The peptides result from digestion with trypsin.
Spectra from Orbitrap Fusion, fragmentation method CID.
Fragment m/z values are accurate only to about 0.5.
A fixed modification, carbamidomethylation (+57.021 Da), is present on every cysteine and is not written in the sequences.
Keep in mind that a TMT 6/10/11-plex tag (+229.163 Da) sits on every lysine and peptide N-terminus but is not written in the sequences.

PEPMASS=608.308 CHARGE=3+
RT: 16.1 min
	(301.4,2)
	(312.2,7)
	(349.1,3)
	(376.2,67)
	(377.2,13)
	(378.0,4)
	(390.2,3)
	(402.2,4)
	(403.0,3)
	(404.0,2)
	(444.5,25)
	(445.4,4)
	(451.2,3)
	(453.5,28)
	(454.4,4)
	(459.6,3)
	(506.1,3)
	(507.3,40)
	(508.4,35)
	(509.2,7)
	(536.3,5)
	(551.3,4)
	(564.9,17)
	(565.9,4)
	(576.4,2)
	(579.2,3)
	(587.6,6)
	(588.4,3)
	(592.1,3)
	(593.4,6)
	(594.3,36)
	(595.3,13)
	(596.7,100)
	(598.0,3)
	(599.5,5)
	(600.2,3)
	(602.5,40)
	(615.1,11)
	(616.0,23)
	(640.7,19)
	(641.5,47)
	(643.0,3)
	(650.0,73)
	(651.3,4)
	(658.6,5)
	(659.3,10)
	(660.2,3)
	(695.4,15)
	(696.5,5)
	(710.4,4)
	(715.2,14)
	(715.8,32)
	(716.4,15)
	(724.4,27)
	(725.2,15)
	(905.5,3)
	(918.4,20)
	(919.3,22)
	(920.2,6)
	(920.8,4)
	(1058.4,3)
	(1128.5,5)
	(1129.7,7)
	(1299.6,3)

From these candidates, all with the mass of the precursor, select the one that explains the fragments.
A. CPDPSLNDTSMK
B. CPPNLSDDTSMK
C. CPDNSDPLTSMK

Which one? C, CPDNSDPLTSMK. Matched fragment ions of the b and y series: 7 for A, 6 for B and 11 for C.

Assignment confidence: almost certain, 99%
Matched peaks: 376.2 -> y_1; 377.2 -> y_1 13C; 390.2 -> b_1; 444.5 -> y_6-H2O++; 453.5 -> y_6++; 507.3 -> y_2; 564.9 -> b_8++; 576.4 -> y_3-H2O; 594.3 -> y_3; 595.3 -> y_3 13C; 602.5 -> parent-H2O+++; 615.1 -> b_9++; 650.0 -> b_10-H2O++; 659.3 -> b_10++; 695.4 -> y_4; 696.5 -> y_4 13C; 716.4 -> b_4; 724.4 -> b_11++; 905.5 -> y_6; 918.4 -> b_6; 1128.5 -> b_8; 1299.6 -> b_10-NH3